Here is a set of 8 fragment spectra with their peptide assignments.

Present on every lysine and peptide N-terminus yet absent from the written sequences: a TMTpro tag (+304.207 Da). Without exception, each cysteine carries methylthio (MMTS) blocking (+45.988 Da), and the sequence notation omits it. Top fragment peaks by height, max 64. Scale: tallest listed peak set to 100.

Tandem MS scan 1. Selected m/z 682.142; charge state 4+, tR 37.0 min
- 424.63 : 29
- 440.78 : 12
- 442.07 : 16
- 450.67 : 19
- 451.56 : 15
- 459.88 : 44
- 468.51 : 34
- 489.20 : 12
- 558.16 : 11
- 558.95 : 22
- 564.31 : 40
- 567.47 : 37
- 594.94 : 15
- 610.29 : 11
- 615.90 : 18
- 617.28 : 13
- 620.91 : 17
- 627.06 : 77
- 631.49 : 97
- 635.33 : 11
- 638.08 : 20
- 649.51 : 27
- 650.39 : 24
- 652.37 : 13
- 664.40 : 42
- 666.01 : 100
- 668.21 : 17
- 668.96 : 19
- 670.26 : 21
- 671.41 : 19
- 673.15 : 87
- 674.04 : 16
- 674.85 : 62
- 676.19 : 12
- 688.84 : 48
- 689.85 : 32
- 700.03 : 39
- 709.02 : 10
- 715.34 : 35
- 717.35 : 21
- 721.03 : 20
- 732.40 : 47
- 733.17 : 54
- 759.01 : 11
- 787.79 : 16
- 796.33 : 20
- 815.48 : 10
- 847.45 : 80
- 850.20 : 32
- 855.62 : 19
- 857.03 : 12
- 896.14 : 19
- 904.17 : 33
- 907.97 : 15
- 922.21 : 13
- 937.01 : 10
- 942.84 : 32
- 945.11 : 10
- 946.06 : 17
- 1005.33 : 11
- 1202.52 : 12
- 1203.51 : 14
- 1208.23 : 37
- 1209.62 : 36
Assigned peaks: 564.31: y2, 847.45: y5, 732.40: y8 2+, 904.17: y11 2+, 459.88: b6 2+, 1005.33: b7, 567.47: b8 2+, 631.49: b9 2+, 627.06: b12 3+, 759.01: b16 3+, 674.85: b10 2+ or y13 3+
Assignment: SHSSQSSQQSPKPSVIK with an M+1 precursor (confidence 99%)
Share of listed intensity explained: 30% | Bond coverage: 7 of 16

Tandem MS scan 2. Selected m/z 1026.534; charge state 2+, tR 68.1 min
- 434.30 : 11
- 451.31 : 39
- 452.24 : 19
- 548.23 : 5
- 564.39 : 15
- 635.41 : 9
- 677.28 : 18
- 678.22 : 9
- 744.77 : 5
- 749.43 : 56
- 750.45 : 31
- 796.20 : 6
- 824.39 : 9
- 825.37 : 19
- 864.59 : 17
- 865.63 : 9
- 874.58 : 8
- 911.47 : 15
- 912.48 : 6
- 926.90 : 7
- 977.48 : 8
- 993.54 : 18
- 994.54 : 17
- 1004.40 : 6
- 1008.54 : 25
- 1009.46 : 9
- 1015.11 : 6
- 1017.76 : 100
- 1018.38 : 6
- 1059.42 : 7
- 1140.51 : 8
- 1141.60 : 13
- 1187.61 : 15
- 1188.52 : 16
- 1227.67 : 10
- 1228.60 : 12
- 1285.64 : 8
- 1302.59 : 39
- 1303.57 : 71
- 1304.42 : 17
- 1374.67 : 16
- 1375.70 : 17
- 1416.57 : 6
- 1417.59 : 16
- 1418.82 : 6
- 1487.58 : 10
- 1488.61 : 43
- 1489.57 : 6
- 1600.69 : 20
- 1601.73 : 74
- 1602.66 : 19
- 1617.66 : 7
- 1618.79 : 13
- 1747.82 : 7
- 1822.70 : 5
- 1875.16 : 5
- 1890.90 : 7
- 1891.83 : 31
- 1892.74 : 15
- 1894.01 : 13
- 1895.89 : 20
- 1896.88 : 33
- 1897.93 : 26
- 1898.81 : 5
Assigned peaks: 451.31: y1, 564.39: y2, 635.41: y3, 749.43: y4, 864.59: y5, 993.54: y6, 1140.51: y7, 1227.67: y8, 1374.67: y9, 1617.66: y11, 548.23: b2, 677.28: b3, 824.39: b4, 911.47: b5, 1187.61: b7, 1302.59: b8, 1416.57: b9, 1487.58: b10, 1600.69: b11, 1285.64: b8-NH3, 434.30: b1 or y1-NH3, 678.22: b3 isotope, 750.45: y4 isotope, 865.63: y5 isotope, 912.48: b5 isotope
Assignment: ENEFSFEDNAIK with an M+1 precursor (confidence 98%)
Share of listed intensity explained: 35% | Bond coverage: 11 of 11

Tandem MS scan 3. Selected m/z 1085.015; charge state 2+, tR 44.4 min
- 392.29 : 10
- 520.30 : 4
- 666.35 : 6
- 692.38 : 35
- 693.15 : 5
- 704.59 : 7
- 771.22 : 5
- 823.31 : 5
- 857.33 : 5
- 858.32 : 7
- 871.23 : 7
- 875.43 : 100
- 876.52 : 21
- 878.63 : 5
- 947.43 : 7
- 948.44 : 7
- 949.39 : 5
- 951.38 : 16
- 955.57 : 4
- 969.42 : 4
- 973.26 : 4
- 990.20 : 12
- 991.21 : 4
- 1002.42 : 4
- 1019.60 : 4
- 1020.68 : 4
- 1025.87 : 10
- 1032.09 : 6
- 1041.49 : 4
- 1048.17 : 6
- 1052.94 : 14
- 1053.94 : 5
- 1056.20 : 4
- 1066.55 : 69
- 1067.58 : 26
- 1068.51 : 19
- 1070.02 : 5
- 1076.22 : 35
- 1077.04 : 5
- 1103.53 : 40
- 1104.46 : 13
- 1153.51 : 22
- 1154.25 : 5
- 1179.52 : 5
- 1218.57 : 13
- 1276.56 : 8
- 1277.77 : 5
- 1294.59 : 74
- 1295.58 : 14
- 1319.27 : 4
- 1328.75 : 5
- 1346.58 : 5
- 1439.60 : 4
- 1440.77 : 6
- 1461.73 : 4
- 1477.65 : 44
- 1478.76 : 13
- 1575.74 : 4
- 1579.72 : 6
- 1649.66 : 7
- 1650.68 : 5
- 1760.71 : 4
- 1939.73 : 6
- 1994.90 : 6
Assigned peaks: 875.43: y8, 1103.53: y10, 1218.57: y11, 1346.58: y12, 1477.65: y13, 1649.66: y15, 392.29: b1, 520.30: b2, 692.38: b4, 823.31: b5, 951.38: b6, 1066.55: b7, 1179.52: b8, 1294.59: b9, 1579.72: b12, 1994.90: b16, 857.33: y8-H2O, 858.32: y8-NH3, 1328.75: y12-H2O, 1575.74: y14-NH3, 1760.71: y16-NH3, 1276.56: b9-H2O, 1076.22: p-H2O 2+, 876.52: y8 isotope, 1067.58: b7 isotope, 1104.46: y10 isotope, 1295.58: b9 isotope, 1478.76: y13 isotope, 1650.68: y15 isotope
Assignment: SQGDMQDLN(deam)GNNQSVTR (confidence 99%)
Share of listed intensity explained: 73% | Bond coverage: 10 of 16

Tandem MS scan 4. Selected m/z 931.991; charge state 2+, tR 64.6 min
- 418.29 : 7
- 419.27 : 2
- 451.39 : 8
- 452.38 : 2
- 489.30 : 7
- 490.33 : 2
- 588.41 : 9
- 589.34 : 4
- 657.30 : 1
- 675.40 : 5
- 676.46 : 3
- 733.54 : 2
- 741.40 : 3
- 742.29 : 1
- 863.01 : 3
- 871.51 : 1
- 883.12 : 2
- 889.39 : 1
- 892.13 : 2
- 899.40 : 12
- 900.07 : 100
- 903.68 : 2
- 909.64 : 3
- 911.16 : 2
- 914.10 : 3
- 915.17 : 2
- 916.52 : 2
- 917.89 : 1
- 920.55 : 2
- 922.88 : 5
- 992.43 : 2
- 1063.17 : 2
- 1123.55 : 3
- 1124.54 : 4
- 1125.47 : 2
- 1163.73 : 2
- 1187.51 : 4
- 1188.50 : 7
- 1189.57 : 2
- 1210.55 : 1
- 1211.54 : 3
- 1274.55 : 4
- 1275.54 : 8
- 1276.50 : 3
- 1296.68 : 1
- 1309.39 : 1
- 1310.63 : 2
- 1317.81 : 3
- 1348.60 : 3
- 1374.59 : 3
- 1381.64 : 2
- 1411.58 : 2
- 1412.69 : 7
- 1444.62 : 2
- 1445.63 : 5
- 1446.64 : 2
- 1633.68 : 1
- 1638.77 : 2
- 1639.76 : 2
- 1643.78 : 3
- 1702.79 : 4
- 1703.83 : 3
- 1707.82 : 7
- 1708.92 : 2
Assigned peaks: 451.39: y1, 1187.51: y7, 1274.55: y8, 1444.62: y10, 418.29: b1, 489.30: b2, 588.41: b3, 675.40: b4, 871.51: b6, 1411.58: b10, 419.27: b1 isotope, 452.38: y1 isotope, 490.33: b2 isotope, 589.34: b3 isotope
Assignment: LAVSPVCM(ox)EDK with an M+1 precursor (confidence 85%)
Share of listed intensity explained: 20% | Bond coverage: 6 of 10

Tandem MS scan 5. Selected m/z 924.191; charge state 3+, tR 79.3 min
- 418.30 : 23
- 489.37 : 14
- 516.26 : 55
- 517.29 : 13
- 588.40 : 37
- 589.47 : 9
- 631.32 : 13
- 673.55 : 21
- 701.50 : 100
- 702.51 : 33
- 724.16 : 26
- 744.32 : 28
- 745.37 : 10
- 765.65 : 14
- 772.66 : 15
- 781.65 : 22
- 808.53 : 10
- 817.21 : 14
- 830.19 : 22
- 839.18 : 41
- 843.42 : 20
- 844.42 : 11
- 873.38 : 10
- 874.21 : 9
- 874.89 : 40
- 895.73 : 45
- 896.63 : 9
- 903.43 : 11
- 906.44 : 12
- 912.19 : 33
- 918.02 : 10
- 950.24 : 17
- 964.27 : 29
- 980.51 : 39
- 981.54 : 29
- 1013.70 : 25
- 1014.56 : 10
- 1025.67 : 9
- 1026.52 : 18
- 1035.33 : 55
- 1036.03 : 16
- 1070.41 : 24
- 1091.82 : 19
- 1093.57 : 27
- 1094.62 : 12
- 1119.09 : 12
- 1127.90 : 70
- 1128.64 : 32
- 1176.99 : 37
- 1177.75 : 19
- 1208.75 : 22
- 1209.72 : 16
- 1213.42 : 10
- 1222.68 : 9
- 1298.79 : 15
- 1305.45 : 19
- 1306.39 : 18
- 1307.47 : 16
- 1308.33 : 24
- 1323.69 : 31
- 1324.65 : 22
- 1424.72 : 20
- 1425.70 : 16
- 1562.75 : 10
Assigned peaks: 516.26: y5, 631.32: y6, 744.32: y7, 843.42: y8, 980.51: y9, 1093.57: y10, 1222.68: y11, 1323.69: y12, 1424.72: y13, 781.65: y14 2+, 817.21: y15 2+, 873.38: y16 2+, 1035.33: y19 2+, 1091.82: y20 2+, 418.30: b1, 489.37: b2, 588.40: b3, 701.50: b4, 1208.75: b9, 724.16: b11 2+, 839.18: b13 2+, 964.27: b15 2+, 1013.70: b16 2+, 1070.41: b17 2+, 1127.90: b18 2+, 765.65: b12-H2O 2+, 830.19: b13-H2O 2+, 673.55: b10 2+ or a4, 895.73: b14 2+ or b6, 1176.99: y22 2+ or b19 2+, 918.02: p-H2O 3+, 517.29: y5 isotope, 589.47: b3 isotope, 702.51: b4 isotope, 745.37: y7 isotope, 844.42: y8 isotope, 981.54: y9 isotope, 1094.62: y10 isotope, 1209.72: b9 isotope, 1324.65: y12 isotope, 1425.70: y13 isotope
Assignment: LAVLPPELAHTTELHVLDVAGNR with an M+1 precursor (confidence 99%)
Share of listed intensity explained: 74% | Bond coverage: 16 of 22

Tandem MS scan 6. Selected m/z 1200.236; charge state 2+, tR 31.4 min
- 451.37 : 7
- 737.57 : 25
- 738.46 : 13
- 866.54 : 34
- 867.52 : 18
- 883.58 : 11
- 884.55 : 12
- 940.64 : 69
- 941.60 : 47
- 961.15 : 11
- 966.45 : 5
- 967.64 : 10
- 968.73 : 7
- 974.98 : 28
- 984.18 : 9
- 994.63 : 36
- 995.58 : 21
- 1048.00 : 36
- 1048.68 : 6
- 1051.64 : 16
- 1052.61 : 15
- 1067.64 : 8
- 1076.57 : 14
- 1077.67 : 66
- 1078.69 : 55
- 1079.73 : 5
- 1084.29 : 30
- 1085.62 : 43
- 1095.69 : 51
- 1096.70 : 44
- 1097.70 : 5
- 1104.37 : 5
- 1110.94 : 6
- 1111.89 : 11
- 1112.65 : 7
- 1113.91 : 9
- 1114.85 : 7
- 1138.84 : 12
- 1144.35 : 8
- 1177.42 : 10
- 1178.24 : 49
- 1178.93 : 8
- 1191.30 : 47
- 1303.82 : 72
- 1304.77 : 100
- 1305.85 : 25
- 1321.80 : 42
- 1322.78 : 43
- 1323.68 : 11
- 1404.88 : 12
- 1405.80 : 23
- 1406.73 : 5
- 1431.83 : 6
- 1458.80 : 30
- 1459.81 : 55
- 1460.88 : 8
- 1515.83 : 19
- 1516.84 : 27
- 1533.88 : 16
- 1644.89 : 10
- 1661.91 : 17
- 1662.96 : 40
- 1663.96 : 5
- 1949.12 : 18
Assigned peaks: 451.37: y1, 883.58: y2, 940.64: y3, 1077.67: y4, 1303.82: y6, 1404.88: y7, 1533.88: y8, 1662.96: y9, 737.57: b1, 866.54: b2, 995.58: b3, 1322.78: b6, 1459.81: b7, 1516.84: b8, 1949.12: b9, 1515.83: y8-H2O, 1644.89: y9-H2O, 1304.77: b6-H2O, 967.64: a3, 1431.83: a7, 1191.30: p-H2O 2+, 738.46: b1 isotope, 867.52: b2 isotope, 941.60: y3 isotope, 1078.69: y4 isotope, 1305.85: b6-H2O isotope, 1323.68: b6 isotope, 1460.88: b7 isotope, 1663.96: y9 isotope
Assignment: KEQ(deam)TPEHGKK (confidence 85%) or KEQTPEHGKK with an M+1 precursor (confidence 5%)
The 1 Da shift has two readings: isotope or deamidation.
Share of listed intensity explained: 59% | Bond coverage: 8 of 9

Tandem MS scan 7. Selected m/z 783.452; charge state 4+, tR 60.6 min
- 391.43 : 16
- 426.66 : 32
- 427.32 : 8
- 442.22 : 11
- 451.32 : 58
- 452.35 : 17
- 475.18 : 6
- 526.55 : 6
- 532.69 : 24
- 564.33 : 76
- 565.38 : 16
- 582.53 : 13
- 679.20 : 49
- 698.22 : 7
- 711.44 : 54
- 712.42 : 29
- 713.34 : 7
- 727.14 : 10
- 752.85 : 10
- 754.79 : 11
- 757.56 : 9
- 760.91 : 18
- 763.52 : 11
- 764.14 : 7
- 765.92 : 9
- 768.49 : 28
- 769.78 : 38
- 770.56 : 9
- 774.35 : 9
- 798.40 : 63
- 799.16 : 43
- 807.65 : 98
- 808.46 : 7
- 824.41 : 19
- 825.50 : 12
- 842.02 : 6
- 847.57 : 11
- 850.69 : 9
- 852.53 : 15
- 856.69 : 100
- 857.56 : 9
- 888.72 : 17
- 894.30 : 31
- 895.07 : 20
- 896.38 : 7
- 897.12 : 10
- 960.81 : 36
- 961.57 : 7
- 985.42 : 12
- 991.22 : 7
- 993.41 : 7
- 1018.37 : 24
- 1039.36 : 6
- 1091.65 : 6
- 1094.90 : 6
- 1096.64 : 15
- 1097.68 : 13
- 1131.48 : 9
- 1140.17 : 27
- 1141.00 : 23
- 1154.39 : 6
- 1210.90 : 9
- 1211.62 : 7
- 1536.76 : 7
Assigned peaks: 451.32: y1, 564.33: y2, 711.44: y3, 1039.36: y6, 1096.64: y7, 1211.62: y8, 768.49: y11 2+, 1091.65: y14 2+, 1140.17: y15 2+, 442.22: b1, 391.43: b5 2+, 852.53: b6, 426.66: b6 2+, 475.18: b7 2+, 582.53: b9 2+, 798.40: b10 2+, 896.38: b12 2+, 960.81: b13 2+, 1018.37: b14 2+, 679.20: b14 3+, 698.22: b15 3+, 727.14: b16 3+, 1154.39: b17 2+, 769.78: b17 3+, 1210.90: b18 2+, 807.65: b18 3+, 856.69: b19 3+, 894.30: b20 3+, 763.52: b5-H2O, 532.69: b8 2+ or b10 3+, 824.41: y4 or a6, 452.35: y1 isotope, 565.38: y2 isotope, 712.42: y3 isotope, 1097.68: y7 isotope
Assignment: HGPGQAPDVKPVQN(deam)GSQLFIK (confidence 95%)
Share of listed intensity explained: 75% | Bond coverage: 15 of 20

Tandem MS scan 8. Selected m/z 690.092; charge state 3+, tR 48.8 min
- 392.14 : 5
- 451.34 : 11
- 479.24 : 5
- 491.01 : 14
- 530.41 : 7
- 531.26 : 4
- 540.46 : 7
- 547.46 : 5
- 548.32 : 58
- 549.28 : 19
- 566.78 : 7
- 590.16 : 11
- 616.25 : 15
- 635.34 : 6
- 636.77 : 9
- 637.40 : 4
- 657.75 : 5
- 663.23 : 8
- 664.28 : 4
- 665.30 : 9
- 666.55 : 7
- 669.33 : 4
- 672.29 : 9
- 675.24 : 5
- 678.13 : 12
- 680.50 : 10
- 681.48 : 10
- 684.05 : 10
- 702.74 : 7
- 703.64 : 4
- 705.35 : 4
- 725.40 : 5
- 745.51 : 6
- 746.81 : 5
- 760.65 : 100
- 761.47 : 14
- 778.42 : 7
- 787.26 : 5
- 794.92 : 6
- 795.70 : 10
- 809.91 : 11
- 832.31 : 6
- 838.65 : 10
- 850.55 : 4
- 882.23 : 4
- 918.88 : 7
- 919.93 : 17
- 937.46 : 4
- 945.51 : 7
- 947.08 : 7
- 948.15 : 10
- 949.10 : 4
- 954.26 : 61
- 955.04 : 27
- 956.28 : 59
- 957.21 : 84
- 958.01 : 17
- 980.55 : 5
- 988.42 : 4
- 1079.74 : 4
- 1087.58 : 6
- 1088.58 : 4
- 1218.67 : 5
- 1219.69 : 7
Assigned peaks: 451.34: y1, 980.55: y3, 491.01: y3 2+, 1079.74: y4, 590.16: y5 2+, 838.65: y10 2+, 392.14: b1, 479.24: b2, 663.23: b4, 988.42: b7, 1087.58: b8, 760.65: b9 2+, 548.32: y2 or a3, 684.05: p-H2O 3+, 664.28: b4 isotope, 1088.58: b8 isotope
Assignment: SSPSPEVVKPK with an M+1 precursor (confidence 99%)
Share of listed intensity explained: 31% | Bond coverage: 8 of 10

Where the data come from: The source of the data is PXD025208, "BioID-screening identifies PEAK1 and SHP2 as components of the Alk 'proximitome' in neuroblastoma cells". Derived from Homo sapiens. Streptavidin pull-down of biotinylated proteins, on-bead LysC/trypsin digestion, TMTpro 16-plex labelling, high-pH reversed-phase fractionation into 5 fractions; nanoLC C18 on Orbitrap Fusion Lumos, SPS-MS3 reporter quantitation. Recorded for this sample: strain: neuroblastoma cell line expressing inducible ALK-BirA*; material: cells; extract: streptavidin pull-down of biotinylated proteins. Digestion enzyme: trypsin. Recorded with CID fragmentation (instrument: Orbitrap Fusion Lumos). Expect fragment mass errors of up to 0.5 m/z.